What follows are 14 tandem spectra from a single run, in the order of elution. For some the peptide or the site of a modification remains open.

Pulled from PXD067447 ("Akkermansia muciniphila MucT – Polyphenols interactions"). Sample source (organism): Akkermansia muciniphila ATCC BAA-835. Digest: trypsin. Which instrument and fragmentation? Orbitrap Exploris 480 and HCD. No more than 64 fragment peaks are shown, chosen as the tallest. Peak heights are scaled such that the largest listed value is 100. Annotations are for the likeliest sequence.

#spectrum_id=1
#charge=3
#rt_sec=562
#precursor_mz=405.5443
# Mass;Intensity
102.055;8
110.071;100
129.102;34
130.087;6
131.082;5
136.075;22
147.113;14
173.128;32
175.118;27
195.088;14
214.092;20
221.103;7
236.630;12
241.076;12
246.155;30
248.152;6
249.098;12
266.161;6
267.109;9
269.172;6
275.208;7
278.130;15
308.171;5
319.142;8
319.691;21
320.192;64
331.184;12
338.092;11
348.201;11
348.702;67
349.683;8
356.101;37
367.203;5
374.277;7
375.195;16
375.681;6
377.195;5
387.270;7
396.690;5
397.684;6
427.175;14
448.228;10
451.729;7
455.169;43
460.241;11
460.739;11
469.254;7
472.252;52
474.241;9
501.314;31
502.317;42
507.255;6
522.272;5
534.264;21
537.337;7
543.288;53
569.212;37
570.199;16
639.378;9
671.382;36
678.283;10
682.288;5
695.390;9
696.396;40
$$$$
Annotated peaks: 129.102 (y1-18) | 130.087 (y1-17) | 136.075 (Y immonium) | 147.113 (y1) | 269.172 (y4^2+) | 275.208 (y2) | 367.203 (y9^3+) | 374.277 (y3) | 537.337 (y4) | 678.283 (b6)
Best candidate: DYRDGAYVKK (prob. 90%)
Protein's organism: Akkermansia muciniphila
Order taken from the database: Y2-A6
Another precursor seems to contribute: HCDVNIEHKAPEAR [z=4] - 175.118 (y1) | 241.076 (b2) | 246.155 (y2) | 356.101 (b3) | 375.195 (y3) | 455.169 (b4) | 472.252 (y4) | 543.288 (y5) | 569.212 (b5) | 671.382 (y6)

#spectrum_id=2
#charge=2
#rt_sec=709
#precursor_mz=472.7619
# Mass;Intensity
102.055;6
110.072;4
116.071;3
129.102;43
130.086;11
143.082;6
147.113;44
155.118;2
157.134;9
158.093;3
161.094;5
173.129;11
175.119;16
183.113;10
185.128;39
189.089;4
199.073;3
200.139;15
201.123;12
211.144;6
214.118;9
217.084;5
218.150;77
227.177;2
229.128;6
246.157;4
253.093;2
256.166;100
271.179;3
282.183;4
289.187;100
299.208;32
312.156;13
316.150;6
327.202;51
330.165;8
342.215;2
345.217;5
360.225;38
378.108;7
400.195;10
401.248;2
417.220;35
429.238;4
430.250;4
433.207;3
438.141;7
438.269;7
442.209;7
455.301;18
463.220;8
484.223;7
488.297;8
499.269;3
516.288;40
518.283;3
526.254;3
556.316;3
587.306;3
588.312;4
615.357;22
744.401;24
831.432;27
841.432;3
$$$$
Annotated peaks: 102.055 (E immonium) | 158.093 (y1-17) | 173.129 (a2) | 175.119 (y1) | 183.113 (b2-18) | 201.123 (b2) | 256.166 (VVG internal) | 312.156 (b3-18) | 316.150 (SEV internal) | 327.202 (VVGA internal) | 330.165 (b3) | 400.195 (y4-17) | 417.220 (y4) | 429.238 (b4) | 516.288 (y5) | 615.357 (y6) | 744.401 (y7) | 831.432 (y8)
Best candidate: LSEVVGANR (prob. 98%)
Protein's organism: Akkermansia muciniphila
Order taken from the database: G6-N8

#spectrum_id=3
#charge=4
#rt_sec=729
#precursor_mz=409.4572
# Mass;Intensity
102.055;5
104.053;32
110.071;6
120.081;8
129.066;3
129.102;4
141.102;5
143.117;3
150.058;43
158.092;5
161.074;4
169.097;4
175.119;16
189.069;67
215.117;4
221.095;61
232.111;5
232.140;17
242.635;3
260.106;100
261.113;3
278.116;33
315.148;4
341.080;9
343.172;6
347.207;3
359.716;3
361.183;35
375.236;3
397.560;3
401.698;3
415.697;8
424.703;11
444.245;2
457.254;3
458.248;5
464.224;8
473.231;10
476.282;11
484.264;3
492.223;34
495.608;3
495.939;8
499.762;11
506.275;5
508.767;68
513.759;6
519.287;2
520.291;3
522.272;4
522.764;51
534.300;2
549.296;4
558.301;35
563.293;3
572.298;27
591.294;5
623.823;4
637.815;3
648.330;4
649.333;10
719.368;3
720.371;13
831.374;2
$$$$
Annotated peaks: 102.055 (a1) | 104.053 (M immonium) | 158.092 (y1-17) | 175.119 (y1) | 215.117 (y2-17) | 232.140 (y2) | 343.172 (y3-18) | 361.183 (y3) | 415.697 (b6-18^2+) | 424.703 (b6^2+) | 464.224 (b7-18^2+) | 473.231 (b7^2+) | 492.223 (y4) | 513.759 (b8-18^2+) | 522.764 (b8^2+) | 563.293 (b9-18^2+) | 572.298 (b9^2+) | 591.294 (y5) | 637.815 (b10^2+) | 831.374 (b6-17)
Best candidate: EYNRREPVVMEGR (prob. 99%)
Protein's organism: Akkermansia muciniphila
Order taken from the database: E1-E6

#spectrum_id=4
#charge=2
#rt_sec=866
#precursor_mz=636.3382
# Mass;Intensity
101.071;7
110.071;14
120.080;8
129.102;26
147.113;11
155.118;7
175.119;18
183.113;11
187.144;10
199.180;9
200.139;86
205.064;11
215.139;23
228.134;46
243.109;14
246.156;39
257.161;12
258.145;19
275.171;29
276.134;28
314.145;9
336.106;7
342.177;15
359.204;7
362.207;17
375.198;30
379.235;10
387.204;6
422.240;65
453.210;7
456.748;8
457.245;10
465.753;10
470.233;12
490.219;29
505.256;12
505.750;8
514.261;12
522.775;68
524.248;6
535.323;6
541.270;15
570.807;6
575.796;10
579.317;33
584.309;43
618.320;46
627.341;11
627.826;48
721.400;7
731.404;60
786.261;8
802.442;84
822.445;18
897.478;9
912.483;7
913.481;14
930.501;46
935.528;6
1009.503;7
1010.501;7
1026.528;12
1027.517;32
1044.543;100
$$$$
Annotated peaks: 101.071 (Q immonium) | 175.119 (y1) | 200.139 (a2) | 228.134 (b2) | 243.109 (NQ internal) | 246.156 (y2) | 314.145 (NQA internal) | 342.177 (b3) | 375.198 (y3) | 453.210 (b4-17) | 456.748 (y8-18^2+) | 457.245 (y8-17^2+) | 465.753 (y8^2+) | 470.233 (b4) | 505.256 (b9-17^2+) | 514.261 (y9-17^2+) | 522.775 (y9^2+) | 524.248 (b5-17) | 541.270 (b5) | 570.807 (y10-17^2+) | 579.317 (y10^2+) | 618.320 (y5) | 627.826 (prec-17^2+) | 731.404 (y6) | 802.442 (y7) | 897.478 (b8) | 912.483 (y8-18) | 913.481 (y8-17) | 930.501 (y8) | 1009.503 (b9-17) | 1010.501 (b9-17 M+1) | 1026.528 (b9) | 1027.517 (y9-17) | 1044.543 (y9)
Best candidate: NLNQALKDEAR (prob. 99%)
Protein's organism: Akkermansia muciniphila
Order taken from the database: K7-D8

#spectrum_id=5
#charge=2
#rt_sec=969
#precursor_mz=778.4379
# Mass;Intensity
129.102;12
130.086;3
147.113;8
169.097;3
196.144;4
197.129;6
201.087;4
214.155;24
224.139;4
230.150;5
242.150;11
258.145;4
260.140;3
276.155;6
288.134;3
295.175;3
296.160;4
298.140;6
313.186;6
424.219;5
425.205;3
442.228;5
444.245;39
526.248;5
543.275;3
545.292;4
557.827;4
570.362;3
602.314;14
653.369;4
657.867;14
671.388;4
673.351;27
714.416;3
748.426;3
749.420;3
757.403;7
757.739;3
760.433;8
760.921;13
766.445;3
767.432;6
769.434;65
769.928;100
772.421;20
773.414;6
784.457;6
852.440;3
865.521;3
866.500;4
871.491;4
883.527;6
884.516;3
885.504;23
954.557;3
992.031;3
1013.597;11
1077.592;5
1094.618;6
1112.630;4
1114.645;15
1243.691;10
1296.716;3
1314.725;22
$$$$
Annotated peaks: 129.102 (y1-18) | 130.086 (y1-17) | 147.113 (y1) | 169.097 (PA internal) | 201.087 (AE internal) | 214.155 (a2) | 224.139 (b2-18) | 230.150 (TK internal) | 242.150 (b2) | 258.145 (y2-18) | 276.155 (y2) | 295.175 (b3-18) | 296.160 (b3-17) | 298.140 (PAE internal) | 313.186 (b3) | 424.219 (b4-18) | 425.205 (b4-17) | 442.228 (b4) | 444.245 (y4) | 526.248 (b5-17) | 543.275 (b5) | 545.292 (y5) | 557.827 (y11^2+) | 602.314 (y6) | 657.867 (y13^2+) | 673.351 (y7) | 766.445 (b7-18) | 767.432 (b7-17) | 769.434 (prec-18^2+) | 769.928 (prec-17^2+) | 772.421 (y8) | 784.457 (b7) | 865.521 (b8-18) | 866.500 (b8-17) | 883.527 (b8) | 885.504 (y9) | 954.557 (b9) | 1013.597 (y10) | 1094.618 (b11-18) | 1112.630 (b11) | 1114.645 (y11) | 1243.691 (y12) | 1296.716 (y13-18) | 1314.725 (y13)
Best candidate: QIAETKLVAGTPAEK (prob. 99%)
Protein's organism: Akkermansia muciniphila
Order taken from the database: Q1-I2, P12-A13

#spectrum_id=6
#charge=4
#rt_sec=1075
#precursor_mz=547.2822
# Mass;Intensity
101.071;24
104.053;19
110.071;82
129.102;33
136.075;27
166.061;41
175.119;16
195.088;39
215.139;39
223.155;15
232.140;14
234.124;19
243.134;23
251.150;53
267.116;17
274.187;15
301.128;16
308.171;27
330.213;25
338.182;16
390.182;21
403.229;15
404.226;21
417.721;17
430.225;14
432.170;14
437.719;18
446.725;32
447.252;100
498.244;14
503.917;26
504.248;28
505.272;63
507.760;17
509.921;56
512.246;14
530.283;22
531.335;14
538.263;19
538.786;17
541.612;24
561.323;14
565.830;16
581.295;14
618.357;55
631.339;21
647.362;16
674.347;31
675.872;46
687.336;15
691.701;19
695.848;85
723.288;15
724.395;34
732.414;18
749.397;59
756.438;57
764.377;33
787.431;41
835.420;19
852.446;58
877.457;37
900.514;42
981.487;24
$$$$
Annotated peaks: 101.071 (Q immonium) | 104.053 (M immonium) | 110.071 (H immonium) | 136.075 (Y immonium) | 175.119 (y1) | 267.116 (a2) | 274.187 (y2) | 330.213 (y5^2+) | 403.229 (y3) | 432.170 (b3) | 565.830 (y9^2+) | 631.339 (y15^3+) | 647.362 (y10^2+) | 675.872 (y11^2+) | 723.288 (b5) | 732.414 (y12^2+) | 756.438 (y6-18) | 787.431 (y13-18^2+)
Best candidate: MYHYQLGYDKLDKKEVR (prob. 99%)
Protein's organism: Akkermansia muciniphila
Order taken from the database: M1-Y2, Y4-Q5, D9-D12
Another precursor seems to contribute: IHTQFHQMLTATGR [z=3] - 232.140 (y2) | 251.150 (b2) | 404.226 (y4) | 505.272 (y5) | 618.357 (y6) | 749.397 (y7) | 877.457 (y8)

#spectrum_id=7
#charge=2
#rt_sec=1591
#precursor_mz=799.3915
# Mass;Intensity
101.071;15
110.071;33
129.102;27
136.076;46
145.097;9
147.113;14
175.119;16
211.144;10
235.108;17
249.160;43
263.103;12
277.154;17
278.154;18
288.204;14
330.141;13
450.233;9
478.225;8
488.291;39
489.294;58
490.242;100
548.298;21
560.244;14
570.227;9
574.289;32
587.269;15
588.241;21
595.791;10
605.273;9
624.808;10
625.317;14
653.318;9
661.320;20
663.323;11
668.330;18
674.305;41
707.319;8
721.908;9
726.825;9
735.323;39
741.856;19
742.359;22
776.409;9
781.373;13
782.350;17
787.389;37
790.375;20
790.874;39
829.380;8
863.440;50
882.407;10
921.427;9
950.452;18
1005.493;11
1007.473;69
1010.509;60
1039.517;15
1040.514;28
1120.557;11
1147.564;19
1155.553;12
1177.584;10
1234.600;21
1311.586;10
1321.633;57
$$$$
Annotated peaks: 110.071 (H immonium) | 136.076 (Y immonium) | 175.119 (y1) | 249.160 (a2) | 277.154 (b2) | 450.233 (a5) | 478.225 (b5) | 587.269 (y5) | 661.320 (y13^2+) | 674.305 (y6) | 787.389 (y7) | 790.874 (prec-17^2+) | 950.452 (y8) | 1007.473 (y9) | 1120.557 (y10) | 1177.584 (y11) | 1234.600 (y12) | 1321.633 (y13)
Best candidate: IYSGGLGYLSGSHMR (prob. 99%)
Protein's organism: Akkermansia muciniphila
Order taken from the database: I1-Y2, G11-M14

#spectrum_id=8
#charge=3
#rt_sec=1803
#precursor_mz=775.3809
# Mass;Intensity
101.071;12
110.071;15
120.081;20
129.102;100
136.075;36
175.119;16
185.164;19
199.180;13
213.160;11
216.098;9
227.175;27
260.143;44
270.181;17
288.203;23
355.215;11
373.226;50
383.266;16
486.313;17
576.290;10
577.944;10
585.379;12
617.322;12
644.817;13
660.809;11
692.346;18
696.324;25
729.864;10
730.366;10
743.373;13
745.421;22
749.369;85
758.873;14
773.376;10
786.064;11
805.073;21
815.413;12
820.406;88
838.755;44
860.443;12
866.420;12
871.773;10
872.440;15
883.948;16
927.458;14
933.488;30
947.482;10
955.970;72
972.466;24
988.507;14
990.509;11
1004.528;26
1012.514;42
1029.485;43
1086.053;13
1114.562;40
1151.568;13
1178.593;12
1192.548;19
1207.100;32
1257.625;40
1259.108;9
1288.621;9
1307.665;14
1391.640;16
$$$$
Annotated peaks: 101.071 (Q immonium) | 120.081 (F immonium) | 136.075 (Y immonium) | 175.119 (y1) | 660.809 (b11^2+) | 692.346 (y6) | 696.324 (b12^2+) | 749.369 (y7) | 820.406 (y8) | 933.488 (y9) | 972.466 (b8) | 1004.528 (y10) | 1029.485 (b9) | 1192.548 (b10) | 1391.640 (b12)
Best candidate: IDREEESLGYQAIAGGFQGQR (prob. 90%)
Protein's organism: Akkermansia muciniphila
Order taken from the database: I1-L8, G16-Q20

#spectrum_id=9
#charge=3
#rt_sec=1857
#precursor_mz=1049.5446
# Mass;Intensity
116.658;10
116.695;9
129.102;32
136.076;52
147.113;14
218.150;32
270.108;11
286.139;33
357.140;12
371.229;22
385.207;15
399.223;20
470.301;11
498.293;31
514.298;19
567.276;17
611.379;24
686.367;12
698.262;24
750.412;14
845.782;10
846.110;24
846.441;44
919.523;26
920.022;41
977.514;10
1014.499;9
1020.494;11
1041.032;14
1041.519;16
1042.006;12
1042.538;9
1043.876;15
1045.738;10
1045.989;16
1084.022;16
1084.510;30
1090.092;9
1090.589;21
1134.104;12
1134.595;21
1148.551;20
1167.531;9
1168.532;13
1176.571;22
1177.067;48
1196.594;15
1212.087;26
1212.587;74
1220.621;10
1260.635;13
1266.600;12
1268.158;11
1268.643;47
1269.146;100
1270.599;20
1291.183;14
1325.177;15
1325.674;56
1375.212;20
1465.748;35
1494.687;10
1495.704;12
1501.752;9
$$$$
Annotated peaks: 129.102 (y1-18) | 136.076 (Y immonium) | 147.113 (y1) | 218.150 (y2) | 286.139 (b3) | 371.229 (a4) | 385.207 (GDIV internal) | 399.223 (b4) | 470.301 (a5) | 498.293 (b5) | 567.276 (y5) | 611.379 (b6) | 846.441 (b16-17^2+) | 1043.876 (prec-17^3+) | 1084.022 (y19^2+) | 1176.571 (y21^2+) | 1177.067 (y21^2+ M+1) | 1196.594 (y11) | 1212.087 (y22^2+) | 1268.643 (y23^2+) | 1269.146 (y23^2+ M+1) | 1325.177 (y24^2+)
Best candidate: LGDIVLIAGKGHENYQELSTGRIDFSDAK (prob. 90%)
Protein's organism: Akkermansia muciniphila
Order taken from the database: L1-D3, G9-K10, G11-L18, S19-D24, F25-D27

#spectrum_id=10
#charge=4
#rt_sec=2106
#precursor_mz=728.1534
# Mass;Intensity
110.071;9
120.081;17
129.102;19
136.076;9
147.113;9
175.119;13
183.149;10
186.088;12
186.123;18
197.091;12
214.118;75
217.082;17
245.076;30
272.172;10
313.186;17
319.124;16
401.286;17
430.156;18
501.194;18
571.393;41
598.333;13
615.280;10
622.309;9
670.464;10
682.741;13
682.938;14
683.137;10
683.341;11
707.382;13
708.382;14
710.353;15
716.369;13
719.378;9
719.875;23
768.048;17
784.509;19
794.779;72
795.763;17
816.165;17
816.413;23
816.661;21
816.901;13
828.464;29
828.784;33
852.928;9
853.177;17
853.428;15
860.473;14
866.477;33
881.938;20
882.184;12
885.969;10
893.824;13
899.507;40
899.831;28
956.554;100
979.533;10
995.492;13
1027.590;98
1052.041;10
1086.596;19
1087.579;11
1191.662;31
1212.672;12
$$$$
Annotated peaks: 110.071 (H immonium) | 120.081 (F immonium) | 129.102 (y1-18) | 147.113 (y1) | 186.123 (a2) | 197.091 (b2-17) | 214.118 (b2) | 313.186 (b3) | 794.779 (y21^3+) | 828.464 (y22^3+) | 866.477 (y23^3+) | 899.507 (y24^3+) | 979.533 (y17^2+) | 1086.596 (y19^2+) | 1191.662 (y21^2+)
Best candidate: VNVNTPITITGRHVEVTDAIREFVTK (prob. 90%)
Protein's organism: Akkermansia muciniphila
Order taken from the database: V1-N2, P6-I7, T8-I9, T10-T25

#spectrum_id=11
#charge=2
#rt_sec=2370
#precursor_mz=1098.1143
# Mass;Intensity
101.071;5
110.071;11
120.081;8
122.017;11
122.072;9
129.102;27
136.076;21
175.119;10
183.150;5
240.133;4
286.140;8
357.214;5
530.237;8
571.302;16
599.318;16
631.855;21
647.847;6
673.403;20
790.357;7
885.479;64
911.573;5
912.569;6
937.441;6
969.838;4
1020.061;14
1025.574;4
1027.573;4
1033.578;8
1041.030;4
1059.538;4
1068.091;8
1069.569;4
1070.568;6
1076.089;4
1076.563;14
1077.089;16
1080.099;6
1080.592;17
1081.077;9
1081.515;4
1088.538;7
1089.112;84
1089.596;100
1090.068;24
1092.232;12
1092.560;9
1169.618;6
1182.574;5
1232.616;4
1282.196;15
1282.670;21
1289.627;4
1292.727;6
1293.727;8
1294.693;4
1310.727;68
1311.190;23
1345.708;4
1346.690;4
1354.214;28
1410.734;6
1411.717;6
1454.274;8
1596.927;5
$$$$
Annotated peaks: 175.119 (y1) | 599.318 (b5) | 673.403 (y7) | 885.479 (y9) | 1033.578 (y19^2+) | 1089.112 (prec-18^2+) | 1089.596 (prec-17^2+) | 1292.727 (b11-18) | 1293.727 (b11-17) | 1310.727 (b11) | 1596.927 (y15)
Best candidate: ERVVDLLTRIDPDLASGVAR (prob. 90%)
Protein's organism: Akkermansia muciniphila
Order taken from the database: R2-D5, L6-D11, P12-D13, L14-A19

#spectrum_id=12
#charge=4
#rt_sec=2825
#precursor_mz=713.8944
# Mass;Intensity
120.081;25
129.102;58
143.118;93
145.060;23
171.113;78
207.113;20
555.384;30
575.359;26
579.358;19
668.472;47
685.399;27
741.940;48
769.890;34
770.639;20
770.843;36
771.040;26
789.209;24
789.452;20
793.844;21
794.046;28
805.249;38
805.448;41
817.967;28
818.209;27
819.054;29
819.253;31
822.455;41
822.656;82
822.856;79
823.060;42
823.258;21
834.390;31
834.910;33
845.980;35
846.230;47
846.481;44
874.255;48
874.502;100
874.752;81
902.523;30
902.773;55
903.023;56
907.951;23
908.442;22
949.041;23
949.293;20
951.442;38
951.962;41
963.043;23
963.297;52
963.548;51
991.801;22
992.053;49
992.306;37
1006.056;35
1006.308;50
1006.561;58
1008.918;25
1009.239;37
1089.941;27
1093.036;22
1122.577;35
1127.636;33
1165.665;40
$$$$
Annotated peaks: 120.081 (F immonium) | 129.102 (y1-18) | 555.384 (b5) | 579.358 (y4) | 668.472 (b6) | 769.890 (y13^2+) | 789.452 (y6-18) | 907.951 (y15^2+) | 951.442 (y16^2+) | 1093.036 (y19^2+) | 1122.577 (y9)
Best candidate: LKSIIIPSVSFEDTTVEDAIDYLRK (prob. 90%)
Protein's organism: Akkermansia muciniphila
Order taken from the database: L1-I5, P7-V9, F11-E12, D13-V16, E17-D21, Y22-K25

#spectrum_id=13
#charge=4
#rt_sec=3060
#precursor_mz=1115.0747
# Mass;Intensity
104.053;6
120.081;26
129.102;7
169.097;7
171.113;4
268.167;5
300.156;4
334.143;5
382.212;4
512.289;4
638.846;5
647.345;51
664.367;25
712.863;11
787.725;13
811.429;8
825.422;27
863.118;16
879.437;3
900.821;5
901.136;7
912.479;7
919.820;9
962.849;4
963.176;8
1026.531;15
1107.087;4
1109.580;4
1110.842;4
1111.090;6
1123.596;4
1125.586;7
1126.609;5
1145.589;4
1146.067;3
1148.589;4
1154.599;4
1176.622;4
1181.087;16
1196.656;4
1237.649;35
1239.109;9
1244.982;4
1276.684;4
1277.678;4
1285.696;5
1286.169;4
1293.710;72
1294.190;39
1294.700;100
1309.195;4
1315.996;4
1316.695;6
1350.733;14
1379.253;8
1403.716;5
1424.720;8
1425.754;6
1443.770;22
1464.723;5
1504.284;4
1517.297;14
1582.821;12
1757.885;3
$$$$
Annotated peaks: 104.053 (M immonium) | 120.081 (F immonium) | 129.102 (y1-18) | 169.097 (PA internal) | 171.113 (b2) | 268.167 (PAV internal) | 300.156 (DAL internal) | 334.143 (GEF internal) | 382.212 (PAVN internal) | 512.289 (b5) | 647.345 (y11^2+) | 664.367 (y5) | 712.863 (y12^2+) | 787.725 (b21^3+) | 811.429 (y6) | 825.422 (b22^3+) | 863.118 (b23^3+) | 879.437 (y15^2+) | 900.821 (b24^3+) | 912.479 (y7) | 919.820 (b25^3+) | 962.849 (b26^3+) | 963.176 (b26^3+ M+1) | 1026.531 (y8) | 1125.586 (y9) | 1181.087 (b21^2+) | 1237.649 (b22^2+) | 1293.710 (y11) | 1294.190 (b23^2+) | 1294.700 (b23^2+ M+1) | 1315.996 (y34^3+) | 1350.733 (b24^2+) | 1424.720 (y12) | 1517.297 (b27^2+) | 1582.821 (b28^2+) | 1757.885 (y15)
Best candidate: AVNNLVDSHHYVDALERLNEALLIGEFMPAVNTFPYEKK (prob. 90%)
Protein's organism: Akkermansia muciniphila
Order taken from the database: A1-V2, N3-L5, V6-A21, P29-A30, P35-K39

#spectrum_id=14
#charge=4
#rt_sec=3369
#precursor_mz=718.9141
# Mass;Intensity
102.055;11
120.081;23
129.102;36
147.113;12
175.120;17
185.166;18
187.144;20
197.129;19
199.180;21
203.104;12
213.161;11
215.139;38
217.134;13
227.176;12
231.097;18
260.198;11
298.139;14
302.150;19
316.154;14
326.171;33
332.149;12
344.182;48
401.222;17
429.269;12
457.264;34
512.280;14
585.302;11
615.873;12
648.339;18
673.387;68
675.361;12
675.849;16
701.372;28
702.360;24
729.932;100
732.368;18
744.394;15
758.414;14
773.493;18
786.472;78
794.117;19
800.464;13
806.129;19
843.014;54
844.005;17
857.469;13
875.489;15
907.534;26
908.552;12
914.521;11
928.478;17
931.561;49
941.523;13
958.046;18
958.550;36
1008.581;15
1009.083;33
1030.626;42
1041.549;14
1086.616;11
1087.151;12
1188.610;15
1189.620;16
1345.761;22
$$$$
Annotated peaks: 102.055 (E immonium) | 120.081 (F immonium) | 129.102 (y1-18) | 147.113 (y1) | 185.166 (IV-28 internal) | 187.144 (a2) | 197.129 (b2-18) | 199.180 (IL-28 internal) | 203.104 (TT internal) | 213.161 (IV internal) | 215.139 (b2) | 227.176 (IL internal) | 231.097 (TE internal) | 260.198 (y2) | 302.150 (PFG internal) | 326.171 (b3-18) | 344.182 (b3) | 429.269 (a4) | 457.264 (b4) | 615.873 (y12^2+) | 673.387 (y13^2+) | 729.932 (y14^2+) | 758.414 (b7) | 773.493 (y7) | 786.472 (y15^2+) | 806.129 (y23^3+) | 843.014 (y16^2+) | 857.469 (b8) | 907.534 (y17^2+) | 914.521 (y9-17) | 931.561 (y9) | 958.046 (y18^2+) | 958.550 (y18^2+ M+1) | 1008.581 (y19^2+) | 1009.083 (y19^2+ M+1) | 1030.626 (y10) | 1041.549 (b10-18) | 1086.616 (y21^2+) | 1188.610 (b11) | 1189.620 (b11 M+1) | 1345.761 (y13)
Best candidate: ITEIPFGVTTEILIDSIVSAAEKGKIK (prob. 50%); else ITEIPFGVTTELLIDSIVSAAEKGKIK (prob. 50%)